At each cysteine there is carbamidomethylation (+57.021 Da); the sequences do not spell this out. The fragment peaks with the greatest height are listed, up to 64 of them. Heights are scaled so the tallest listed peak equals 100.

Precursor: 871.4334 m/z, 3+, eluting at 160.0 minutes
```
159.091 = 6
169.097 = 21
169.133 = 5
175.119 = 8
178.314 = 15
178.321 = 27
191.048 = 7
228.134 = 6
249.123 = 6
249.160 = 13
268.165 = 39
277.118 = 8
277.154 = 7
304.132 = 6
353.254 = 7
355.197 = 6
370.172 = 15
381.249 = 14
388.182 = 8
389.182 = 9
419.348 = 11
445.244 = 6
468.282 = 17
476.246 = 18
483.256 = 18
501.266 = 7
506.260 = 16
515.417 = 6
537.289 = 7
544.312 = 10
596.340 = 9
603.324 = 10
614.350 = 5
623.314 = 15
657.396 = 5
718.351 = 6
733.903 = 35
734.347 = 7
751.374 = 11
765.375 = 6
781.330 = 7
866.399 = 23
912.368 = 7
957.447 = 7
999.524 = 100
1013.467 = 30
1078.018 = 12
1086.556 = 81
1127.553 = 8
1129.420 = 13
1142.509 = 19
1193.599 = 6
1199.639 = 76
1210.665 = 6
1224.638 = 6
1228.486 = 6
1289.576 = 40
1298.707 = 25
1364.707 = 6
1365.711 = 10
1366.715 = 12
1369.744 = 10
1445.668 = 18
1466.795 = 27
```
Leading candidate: ASQTILWNGPVGVFEFDQFGNGTK (firm, 99%)
Mods: none
Formula: C120H174N30O36
Calculated mass: 2611.2707 Da
Mass error: +2.9 ppm
Share of listed intensity explained: 25%
Precursor neutral mass: 2611.278 Da
Residues the ladder does not order: A1-T4, W7-V11, G20-K24
Peak annotations: 159.091 (imm(W)); 370.172 (b4-H2O); 388.182 (b4); 476.246 (y5); 483.256 (b5-H2O); 501.266 (b5); 596.340 (b6-H2O); 614.350 (b6); 623.314 (y6); 734.347 (y7-NH3); 751.374 (y7); 866.399 (y8); 1013.467 (y9); 1142.509 (y10); 1224.638 (b12); 1289.576 (y11); 1445.668 (y13)
Probable second peptide in the scan: YLPAVLSPALDEWLR/2 at m/z 871.98, with 175.119 (y1); 277.154 (b2); 445.244 (b4); 544.312 (b5); 603.324 (y4); 657.396 (b6); 718.351 (y5); 999.524 (y8); 1086.556 (y9); 1199.639 (y10); 1298.707 (y11); 1369.744 (y12); 1466.795 (y13)

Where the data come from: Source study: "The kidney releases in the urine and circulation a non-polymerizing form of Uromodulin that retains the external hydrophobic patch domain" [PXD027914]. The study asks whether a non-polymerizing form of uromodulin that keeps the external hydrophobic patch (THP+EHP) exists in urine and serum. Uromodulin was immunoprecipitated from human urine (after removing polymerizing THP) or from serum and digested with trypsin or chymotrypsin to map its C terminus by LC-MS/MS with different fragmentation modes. The sample: organism: Homo sapiens; method: Orbitrap Fusion Lumos, trypsin digest, EThcD. The protease here was trypsin. How were the ions fragmented? By HCD.